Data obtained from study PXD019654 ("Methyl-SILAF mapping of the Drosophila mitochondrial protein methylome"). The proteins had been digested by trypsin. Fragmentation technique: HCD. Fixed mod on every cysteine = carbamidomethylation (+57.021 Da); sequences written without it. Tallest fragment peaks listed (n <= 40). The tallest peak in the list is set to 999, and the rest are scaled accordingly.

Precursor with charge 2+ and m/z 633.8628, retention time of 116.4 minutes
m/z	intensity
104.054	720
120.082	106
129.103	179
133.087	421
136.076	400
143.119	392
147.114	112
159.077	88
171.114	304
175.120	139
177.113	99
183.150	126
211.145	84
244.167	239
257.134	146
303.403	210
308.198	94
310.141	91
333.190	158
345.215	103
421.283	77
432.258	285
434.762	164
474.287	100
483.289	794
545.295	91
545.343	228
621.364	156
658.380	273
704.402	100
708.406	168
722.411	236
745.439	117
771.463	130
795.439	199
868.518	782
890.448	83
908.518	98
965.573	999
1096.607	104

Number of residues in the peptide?
Residues: 12.

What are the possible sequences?
1. GIMPPILAETPK 99%

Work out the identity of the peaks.
104.054 [imm(M)], 129.103 [y1-H2O], 143.119 [a2], 147.114 [y1], 171.114 [b2], 183.150 [internal PI-CO], 211.145 [internal PI], 244.167 [y2], 308.198 [internal PPI], 345.215 [y3], 421.283 [internal PPIL], 434.762 [y8^2+], 474.287 [y9-H2O^2+], 483.289 [y9^2+], 545.295 [y5], 621.364 [internal PPILAE], 658.380 [y6], 771.463 [y7], 868.518 [y8], 965.573 [y9], 1096.607 [y10]

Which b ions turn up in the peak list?
b2.

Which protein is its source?
Mitochondrial 2-oxodicarboxylate carrier (Dmel\CG5254, Q9V3T2), residues 82 to 93; it is shared, with other genes numbering 1.